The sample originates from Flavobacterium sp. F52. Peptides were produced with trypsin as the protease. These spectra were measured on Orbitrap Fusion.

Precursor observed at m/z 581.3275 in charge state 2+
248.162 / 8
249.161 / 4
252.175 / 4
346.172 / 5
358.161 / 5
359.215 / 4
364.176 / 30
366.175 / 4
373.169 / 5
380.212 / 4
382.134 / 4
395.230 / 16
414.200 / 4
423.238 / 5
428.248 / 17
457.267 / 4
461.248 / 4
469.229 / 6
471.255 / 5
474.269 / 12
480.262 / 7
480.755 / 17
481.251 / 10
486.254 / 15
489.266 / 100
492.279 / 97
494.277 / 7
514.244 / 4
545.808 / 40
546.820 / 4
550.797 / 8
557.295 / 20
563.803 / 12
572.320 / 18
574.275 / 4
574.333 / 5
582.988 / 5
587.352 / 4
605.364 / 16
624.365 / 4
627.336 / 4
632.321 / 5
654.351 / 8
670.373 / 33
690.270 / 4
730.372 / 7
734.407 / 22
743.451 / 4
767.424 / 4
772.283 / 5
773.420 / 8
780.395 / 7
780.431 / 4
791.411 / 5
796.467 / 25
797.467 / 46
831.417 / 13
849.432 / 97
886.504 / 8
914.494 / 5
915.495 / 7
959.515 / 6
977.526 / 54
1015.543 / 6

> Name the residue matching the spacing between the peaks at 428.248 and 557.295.
That is a gap of 129.047, so it matches glutamate (E) (residue mass 129.043).

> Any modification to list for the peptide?
No, nothing to report.

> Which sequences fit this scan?
1. ALKDEIPFTK (confidence 0.99)

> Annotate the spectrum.
489.266 is y8(2+), 492.279 is y4, 849.432 is y7, 977.526 is y8, 545.808 is y9(2+), 670.373 is b6, 734.407 is y6, 557.295 is b5, 572.320 is prec-H2O(2+), 428.248 is b4, 480.755 is y8-NH3(2+), 605.364 is y5, 395.230 is y3, 486.254 is internal LKDE, 831.417 is y7-H2O, 474.269 is y4-H2O, 248.162 is y2, 886.504 is a8, 480.262 is y8-H2O(2+), 1015.543 is b9, 959.515 is y8-H2O, 373.169 is internal KDE, 346.172 is internal PFT, 914.494 is b8, 358.161 is internal DEI, 767.424 is b7, 587.352 is y5-H2O

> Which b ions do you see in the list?
b4, b5, b6, b7, b8 and b9.

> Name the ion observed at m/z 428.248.
The peak at m/z 428.248 comes from b4, that is, the first 4 residues (ALKD), charge 1+.

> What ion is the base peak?
The signal at m/z 489.266 corresponds to y8(2+), namely the last 8 residues (KDEIPFTK), charge 2+.

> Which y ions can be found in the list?
y2, y3, y4, y5, y6, y7, y8 and y9.